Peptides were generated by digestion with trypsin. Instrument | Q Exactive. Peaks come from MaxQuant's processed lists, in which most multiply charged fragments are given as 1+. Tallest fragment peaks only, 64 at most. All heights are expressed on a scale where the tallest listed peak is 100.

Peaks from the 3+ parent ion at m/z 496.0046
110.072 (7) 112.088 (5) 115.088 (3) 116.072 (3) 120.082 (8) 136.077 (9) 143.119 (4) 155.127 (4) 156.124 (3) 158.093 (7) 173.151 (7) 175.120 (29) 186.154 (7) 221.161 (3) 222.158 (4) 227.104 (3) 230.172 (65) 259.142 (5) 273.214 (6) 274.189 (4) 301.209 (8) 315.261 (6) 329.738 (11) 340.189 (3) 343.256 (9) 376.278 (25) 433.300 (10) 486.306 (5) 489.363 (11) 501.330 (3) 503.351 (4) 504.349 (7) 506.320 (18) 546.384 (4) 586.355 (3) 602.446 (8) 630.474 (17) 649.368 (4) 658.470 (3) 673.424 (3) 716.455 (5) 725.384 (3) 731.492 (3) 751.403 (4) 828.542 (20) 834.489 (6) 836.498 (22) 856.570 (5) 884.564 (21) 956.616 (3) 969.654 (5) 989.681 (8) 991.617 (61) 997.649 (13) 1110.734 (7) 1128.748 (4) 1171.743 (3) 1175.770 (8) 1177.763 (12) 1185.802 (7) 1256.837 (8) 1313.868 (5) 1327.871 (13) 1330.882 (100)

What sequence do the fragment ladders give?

Neutral precursor mass: 1484.992 Da, from m/z 496.0046 at charge 3+.

From a start of water plus a proton (19.018), the y ions read from the C-terminal end:
y1 376.278: +357.260 = K(+229.16)
y2 489.363: +113.085 = L/I
y3 602.446: +113.083 = L/I
y4 731.492: +129.046 = E
y5 828.542: +97.050 = P
y6 1185.802: +357.260 = K(+229.16)
The whole peptide (MH+) lies 300.20 above the last y ion, matching A with the terminal +229.16

b series, read from the N-terminus, beginning at a proton (1.007):
b1 301.209: +300.202 = A with the terminal +229.16
b2 658.470: +357.261 = K(+229.16)
b4 884.564: +226.094 = possibly E + P (order not shown)
b5 997.649: +113.085 = L/I
b6 1110.734: +113.085 = L/I
From the final b ion to the whole peptide (MH+ minus water): 357.25 = K(+229.16)

The sequence assigned to this spectrum is (+229.16)-AK(+229.16)PELIK(+229.16), and its computed mass is 1484.990 Da. These steps cannot tell L from I.

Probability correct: 0.99
Matched peaks: {"y1": 376.278, "y2": 489.363, "y3": 602.446, "y4": 731.492, "y5": 828.542, "y6": 1185.802, "b1": 301.209, "b2": 658.470, "b2^2": 329.738, "b4": 884.564, "b5": 997.649, "b6": 1110.734, "a1": 273.214, "a2": 630.474, "a4": 856.570, "a5": 969.654, "internal PEL": 340.189, "whole tag": 230.172}